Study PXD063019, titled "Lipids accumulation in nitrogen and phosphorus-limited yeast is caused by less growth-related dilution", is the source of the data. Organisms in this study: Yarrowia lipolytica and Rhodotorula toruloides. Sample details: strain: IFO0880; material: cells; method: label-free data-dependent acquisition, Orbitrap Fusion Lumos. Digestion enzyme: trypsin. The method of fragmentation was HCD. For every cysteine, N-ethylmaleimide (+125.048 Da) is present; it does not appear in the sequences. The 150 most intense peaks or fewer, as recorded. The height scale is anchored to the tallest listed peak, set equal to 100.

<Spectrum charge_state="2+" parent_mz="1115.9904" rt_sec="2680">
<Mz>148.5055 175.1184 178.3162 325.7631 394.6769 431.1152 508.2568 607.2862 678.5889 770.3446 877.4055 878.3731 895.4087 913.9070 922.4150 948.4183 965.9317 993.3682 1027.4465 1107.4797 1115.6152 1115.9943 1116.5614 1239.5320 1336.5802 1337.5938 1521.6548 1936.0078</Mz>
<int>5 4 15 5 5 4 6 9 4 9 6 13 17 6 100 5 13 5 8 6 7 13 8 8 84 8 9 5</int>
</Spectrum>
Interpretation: WNSPPQGQPPDQEYGPYDR (prob. 0.99)
Monoisotopic mass: 2229.9716 Da | Explained intensity: 81% | Bond coverage: 9 of 18 | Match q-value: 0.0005 | Protein match: GYF domain-containing protein (FGENESH: predicted gene_7.348, A0A0K3CHJ1) | Residues: 449-467 | Protein's organism: Rhodotorula toruloides | Observed mass: 2229.966 Da
Explained peaks:
175.1184: y1
607.2862: y5
770.3446: y6
1027.4465: y8
1239.5320: y10
1336.5802: y11
1521.6548: y13
922.4150: y16(2+)
965.9317: y17(2+)
895.4087: b8
913.9070: y16-17(2+)
877.4055: b8-18
878.3731: b8-17
1107.4797: parent-17(2+)
1115.9943: parent(2+)
1337.5938: y11 M+1